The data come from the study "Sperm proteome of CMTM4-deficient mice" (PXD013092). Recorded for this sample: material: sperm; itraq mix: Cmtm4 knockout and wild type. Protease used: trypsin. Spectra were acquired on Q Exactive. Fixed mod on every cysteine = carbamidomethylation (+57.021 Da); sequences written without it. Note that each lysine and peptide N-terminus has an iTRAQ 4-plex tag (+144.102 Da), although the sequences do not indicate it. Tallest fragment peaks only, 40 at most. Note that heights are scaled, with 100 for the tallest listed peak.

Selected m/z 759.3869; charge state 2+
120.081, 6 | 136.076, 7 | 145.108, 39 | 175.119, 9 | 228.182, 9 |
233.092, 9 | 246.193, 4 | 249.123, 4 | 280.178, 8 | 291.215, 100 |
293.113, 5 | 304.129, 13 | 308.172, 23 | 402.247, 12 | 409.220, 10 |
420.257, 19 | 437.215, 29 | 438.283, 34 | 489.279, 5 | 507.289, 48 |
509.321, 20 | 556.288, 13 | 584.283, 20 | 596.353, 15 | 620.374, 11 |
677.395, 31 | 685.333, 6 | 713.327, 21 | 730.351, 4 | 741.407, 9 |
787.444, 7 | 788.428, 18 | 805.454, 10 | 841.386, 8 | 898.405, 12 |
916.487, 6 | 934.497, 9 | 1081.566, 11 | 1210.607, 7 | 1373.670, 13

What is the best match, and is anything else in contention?
YEFEQGLSEK
Estimated confidence: very strong, 99%

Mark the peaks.
- y1, 291.215
- y3, 507.289
- whole tag, 145.108
- y5, 677.395
- b2, 437.215
- b1, 308.172
- b4, 713.327
- b3, 584.283
- y2, 420.257
- y6-NH3, 788.428
- a3, 556.288
- y2-H2O, 402.247
- b6, 898.405
- y4, 620.374
- y8, 1081.566
- y6, 805.454
- a2, 409.220
- y7, 934.497
- a1, 280.178
- b5, 841.386
- y9, 1210.607
- imm(Y), 136.076
- y6-H2O, 787.444
- y7-H2O, 916.487
- a4, 685.333
- imm(F), 120.081
- y3-H2O, 489.279

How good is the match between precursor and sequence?
Since the calculated m/z is 759.3899, the error works out to -4.0 ppm.

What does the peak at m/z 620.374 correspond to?
The peak at m/z 620.374 is assigned to y4, which represents the last 4 residues (LSEK), charge 1+.